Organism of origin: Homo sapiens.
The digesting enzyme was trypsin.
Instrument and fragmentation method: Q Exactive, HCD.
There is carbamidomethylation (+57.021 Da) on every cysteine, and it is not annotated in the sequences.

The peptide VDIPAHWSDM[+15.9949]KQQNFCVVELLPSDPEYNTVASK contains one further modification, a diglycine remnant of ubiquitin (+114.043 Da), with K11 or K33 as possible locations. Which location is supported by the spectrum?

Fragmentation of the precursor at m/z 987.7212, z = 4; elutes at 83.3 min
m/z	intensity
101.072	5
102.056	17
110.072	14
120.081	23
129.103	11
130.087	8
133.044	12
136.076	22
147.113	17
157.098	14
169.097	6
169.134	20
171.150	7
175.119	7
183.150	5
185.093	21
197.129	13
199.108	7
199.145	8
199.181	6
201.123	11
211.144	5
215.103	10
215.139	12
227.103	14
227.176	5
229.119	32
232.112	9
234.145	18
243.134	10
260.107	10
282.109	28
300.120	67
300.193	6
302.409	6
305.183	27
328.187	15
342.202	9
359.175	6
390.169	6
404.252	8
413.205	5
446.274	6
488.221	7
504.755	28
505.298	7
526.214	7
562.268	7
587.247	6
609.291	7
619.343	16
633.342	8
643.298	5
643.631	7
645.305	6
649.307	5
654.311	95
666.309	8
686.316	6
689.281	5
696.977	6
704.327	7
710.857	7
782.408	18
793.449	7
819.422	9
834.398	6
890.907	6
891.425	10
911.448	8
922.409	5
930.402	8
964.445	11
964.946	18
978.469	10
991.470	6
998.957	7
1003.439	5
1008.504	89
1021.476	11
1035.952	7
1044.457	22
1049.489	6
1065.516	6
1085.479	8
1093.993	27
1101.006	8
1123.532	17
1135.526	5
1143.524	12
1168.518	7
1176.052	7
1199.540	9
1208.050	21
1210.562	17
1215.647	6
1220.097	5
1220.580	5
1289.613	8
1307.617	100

Placement on K11 fits y12^2+ at 654.311, y9 at 1008.504 and y12 at 1307.617; placement on K33 does not. The modification is placed on K11, which gives VDIPAHWSDM[+15.9949]K[+114.0429]QQNFCVVELLPSDPEYNTVASK.

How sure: high
Matched peaks: 147.113 = y1 +K, 234.145 = y2 +S, 305.183 = y3 +A, 404.252 = y4 +V, 505.298 = y5 +T, 619.343 = y6 +N, 782.408 = y7 +Y, 911.448 = y8 +E, 1008.504 = y9 +P, 504.755 = y9^2+, 1123.532 = y10 +D, 562.268 = y10^2+, 1210.562 = y11 +S, 1307.617 = y12 +P, 654.311 = y12^2+, 710.857 = y13^2+ +L, 215.103 = b2 +VD, 328.187 = b3 +I, 633.342 = b6 +PAH, 819.422 = b7 +W, 1021.476 = b9 +SD, 1168.518 = b10 +M[+15.9949], 890.907 = b14^2+, 964.445 = b15^2+ +F, 643.298 = b15^3+, 1044.457 = b16^2+ +C, 1093.993 = b17^2+ +V, 1143.524 = b18^2+ +V, 1208.050 = b19^2+ +E, 129.103 = y1-H2O, 130.087 = y1-NH3, 991.470 = y9-NH3, 1289.613 = y12-H2O, 645.305 = y12-H2O^2+, 1035.952 = b16-NH3^2+, 1085.479 = b17-NH3^2+, 1199.540 = b19-NH3^2+, 300.193 = a3, 157.098 = int PS-CO, 169.097 = int PA, 171.150 = int VV-CO, 183.150 = int IP-CO, 185.093 = int PS, 199.108 = int PE-CO, 199.145 = int VV, 199.181 = int LL-CO, 201.123 = int TV, 211.144 = int IP, 215.139 = int EL-CO, 227.103 = int PE, 227.176 = int LL, 229.119 = int DI, 232.112 = int CV-CO, 243.134 = int EL, 260.107 = int CV, 282.109 = int PSD-H2O, 300.120 = int PSD, 342.202 = int VEL, 359.175 = int CVV, 390.169 = int PEY, 413.205 = int LPSD, 488.221 = int CVVE, 526.214 = int PSDPE, 689.281 = int PSDPEY, 704.327 = int PEYNTV, 101.072 = Q immonium, 102.056 = E immonium, 110.072 = H immonium, 120.081 = F immonium, 133.044 = C(cam) immonium, 136.076 = Y immonium, 643.631 = b15^3+ M+1, 964.946 = b15^2+ M+1